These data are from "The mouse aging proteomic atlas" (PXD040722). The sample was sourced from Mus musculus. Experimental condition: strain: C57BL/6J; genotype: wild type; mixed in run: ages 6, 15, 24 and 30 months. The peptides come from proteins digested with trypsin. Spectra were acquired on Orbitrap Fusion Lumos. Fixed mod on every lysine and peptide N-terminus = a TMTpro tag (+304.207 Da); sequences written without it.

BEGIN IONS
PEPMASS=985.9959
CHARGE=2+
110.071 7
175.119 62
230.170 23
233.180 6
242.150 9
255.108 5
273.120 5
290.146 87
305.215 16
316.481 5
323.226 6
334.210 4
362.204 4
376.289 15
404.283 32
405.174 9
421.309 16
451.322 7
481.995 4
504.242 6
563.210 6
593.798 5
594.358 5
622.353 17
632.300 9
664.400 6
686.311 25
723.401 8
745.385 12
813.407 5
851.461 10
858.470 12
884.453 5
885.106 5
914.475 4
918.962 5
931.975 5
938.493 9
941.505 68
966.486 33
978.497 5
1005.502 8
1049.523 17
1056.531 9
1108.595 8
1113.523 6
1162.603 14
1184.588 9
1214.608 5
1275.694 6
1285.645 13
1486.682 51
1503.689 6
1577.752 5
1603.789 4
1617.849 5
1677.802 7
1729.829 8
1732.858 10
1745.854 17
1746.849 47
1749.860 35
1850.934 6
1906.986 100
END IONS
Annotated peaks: y1 = 175.119; y2-NH3 = 273.120; y2 = 290.146; cleaved tag = 305.215; a1 = 376.289; b1 = 404.283; y3 = 405.174; y4 = 504.242; internal-W(+31.99)TQD = 563.210; a2 = 594.358; b2 = 622.353; y5 = 632.300; b3 = 723.401; y6 = 745.385; b4 = 851.461; y7 = 858.470; a5 = 938.493; y8-CH4SO = 941.505; b5 = 966.486; y8 = 1005.502; b6-CH4SO = 1049.523; y9-CH4SO = 1056.531; b6 = 1113.523; b7-CH4SO = 1162.603; y10-CH4SO = 1184.588; b8-CH4SO = 1275.694; y11-CH4SO = 1285.645; b11-CH4SO = 1617.849
Peptide candidates: {"VW(+31.99)TQDM(+15.99)ILQVDDR": "90%"}
Calculated monoisotopic mass: 1969.9740 Da
Precursor mass error: +1.7 ppm
Intensity explained: 52%
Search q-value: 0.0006
Taxon: Mus musculus
Neutral mass: 1969.977 Da